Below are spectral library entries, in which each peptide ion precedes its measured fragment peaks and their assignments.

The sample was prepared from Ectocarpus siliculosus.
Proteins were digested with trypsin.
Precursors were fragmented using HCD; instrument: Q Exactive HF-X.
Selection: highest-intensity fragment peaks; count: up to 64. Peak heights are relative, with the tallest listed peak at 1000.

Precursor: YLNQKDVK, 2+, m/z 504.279
1) 70.066   49
2) 72.081   51 = immonium V
3) 73.047   35
4) 84.081   179 = immonium K-NH3
5) 86.097   152 = immonium L/I
6) 91.058   49
7) 104.053   34
8) 110.071   113
9) 129.102   643 = y1-H2O
10) 130.086   187 = y1-NH3
11) 133.043   43
12) 136.076   1000 = immonium Y
13) 145.097   39
14) 147.113   438 = y1
15) 149.045   136
16) 167.055   232
17) 168.056   66
18) 173.092   34
19) 175.119   75
20) 178.066   66
21) 210.025   63
22) 215.664   42
23) 228.171   51 = y2-H2O
24) 234.145   37
25) 239.093   49
26) 243.109   91 = internal-NQ
27) 246.181   662 = y2
28) 249.160   758 = a2
29) 261.036   56
30) 277.154   145 = b2
31) 281.051   55
32) 282.051   64
33) 289.095   42
34) 299.061   320
35) 300.062   344
36) 301.060   89
37) 344.976   47
38) 345.976   70
39) 354.178   49
40) 359.029   40
41) 360.029   69
42) 361.208   57 = y3
43) 366.206   88 = y6²⁺
44) 415.036   46
45) 416.037   177
46) 417.035   52
47) 417.227   42
48) 422.748   105 = y7²⁺
49) 469.203   55
50) 486.229   136 = internal-NQKD
51) 489.302   78 = y4
52) 495.758   40
53) 560.838   36
54) 561.340   93
55) 585.298   72
56) 599.315   61
57) 600.330   41 = y5-NH3
58) 610.873   138
59) 617.365   58 = y5
60) 714.377   83 = y6-NH3
61) 731.404   433 = y6
62) 745.357   44 = b6-NH3
63) 762.378   204 = b6
64) 844.494   83 = y7
Reliability: almost certain, 99%

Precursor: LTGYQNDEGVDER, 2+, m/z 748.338
1) 110.072   83
2) 120.082   65
3) 129.103   227
4) 130.087   58
5) 131.082   93 = internal-TG-CO
6) 136.076   611 = immonium Y
7) 142.123   113
8) 147.077   71
9) 147.114   72
10) 152.109   66
11) 159.077   137 = internal-TG
12) 169.134   84
13) 175.120   311 = y1
14) 187.145   452 = a2
15) 193.098   229 = internal-GY-CO
16) 197.130   98 = b2-H2O
17) 210.026   84
18) 215.140   405 = b2
19) 216.134   72
20) 216.158   146
21) 221.093   137 = internal-GY
22) 237.135   82
23) 243.112   72 = internal-QN
24) 254.151   373 = b3-H2O
25) 272.163   143 = b3
26) 274.189   65
27) 292.131   154 = internal-YQ
28) 294.145   55
29) 302.274   87
30) 304.124   78
31) 304.163   976 = y2
32) 322.142   127 = internal-TGY
33) 349.154   93 = internal-GYQ
34) 358.137   48 = internal-QND
35) 389.223   63
36) 407.231   264 = a4
37) 419.189   393 = y3
38) 435.222   62 = b4
39) 450.199   105 = internal-TGYQ
40) 518.261   101 = y4
41) 522.219   182 = y9-H2O²⁺
42) 575.280   576 = y5
43) 604.241   54 = y10-NH3²⁺
44) 612.760   86 = y10²⁺
45) 632.274   80 = y11-H2O²⁺
46) 662.244   64
47) 684.430   136
48) 686.313   95 = y6-H2O
49) 691.796   93 = y12²⁺
50) 692.294   103 = y12²⁺+i
51) 704.326   460 = y6
52) 730.362   56
53) 731.342   52
54) 739.344   109
55) 819.350   393 = y7
56) 890.459   52
57) 916.366   77 = y8-NH3
58) 933.394   1000 = y8
59) 1043.442   131 = y9-H2O
60) 1044.422   256 = y9-NH3
61) 1061.453   591 = y9
62) 1224.511   124 = y10
63) 1281.541   569 = y11
64) 1382.574   85 = y12
Reliability: almost certain, 99%